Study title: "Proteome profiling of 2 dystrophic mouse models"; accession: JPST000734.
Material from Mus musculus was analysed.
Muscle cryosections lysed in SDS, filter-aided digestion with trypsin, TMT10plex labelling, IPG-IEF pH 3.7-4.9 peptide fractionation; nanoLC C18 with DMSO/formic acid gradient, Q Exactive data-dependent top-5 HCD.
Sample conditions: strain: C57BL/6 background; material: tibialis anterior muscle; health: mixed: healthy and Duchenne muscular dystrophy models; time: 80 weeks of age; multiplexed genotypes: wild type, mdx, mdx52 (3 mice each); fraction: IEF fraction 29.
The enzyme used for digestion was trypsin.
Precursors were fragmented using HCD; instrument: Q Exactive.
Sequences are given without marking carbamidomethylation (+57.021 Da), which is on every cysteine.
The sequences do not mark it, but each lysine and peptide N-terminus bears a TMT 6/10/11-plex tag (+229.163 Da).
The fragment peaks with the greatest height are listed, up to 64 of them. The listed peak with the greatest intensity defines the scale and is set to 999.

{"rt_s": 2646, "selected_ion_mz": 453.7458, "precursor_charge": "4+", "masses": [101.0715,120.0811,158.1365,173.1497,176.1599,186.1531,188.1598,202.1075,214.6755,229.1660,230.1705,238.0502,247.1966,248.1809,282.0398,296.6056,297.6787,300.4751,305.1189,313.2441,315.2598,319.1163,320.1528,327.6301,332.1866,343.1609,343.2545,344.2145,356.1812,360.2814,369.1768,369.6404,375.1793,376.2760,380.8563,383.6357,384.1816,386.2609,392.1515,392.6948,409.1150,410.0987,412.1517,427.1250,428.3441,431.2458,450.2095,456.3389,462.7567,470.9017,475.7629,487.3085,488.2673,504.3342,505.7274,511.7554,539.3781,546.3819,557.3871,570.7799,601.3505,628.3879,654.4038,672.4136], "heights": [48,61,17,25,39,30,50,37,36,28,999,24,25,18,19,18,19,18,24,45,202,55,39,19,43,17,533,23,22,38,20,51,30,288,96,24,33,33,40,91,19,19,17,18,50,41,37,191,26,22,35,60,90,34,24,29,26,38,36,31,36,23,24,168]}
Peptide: LITDLQDQNQK and a calcium ion in place of two protons (+37.947 Da), position not fixed by the fragments (prob. 0.90)
Source protein: Kinesin-1 heavy chain (Kif5b, Q61768)
Neutral mass: 1810.954 Da
Peak labels:
101.0715 immonium Q
230.1705 whole tag
315.2598 a1
343.2545 b1
376.2760 y1
410.0987 internal-QD(+37.95)Q
428.3441 a2
450.2095 y5^2+
456.3389 b2
487.3085 y2-NH3
504.3342 y2
505.7274 y6-NH3^2+
539.3781 b3-H2O
557.3871 b3
570.7799 y7^2+
601.3505 y3-NH3
654.4038 b4-H2O
672.4136 b4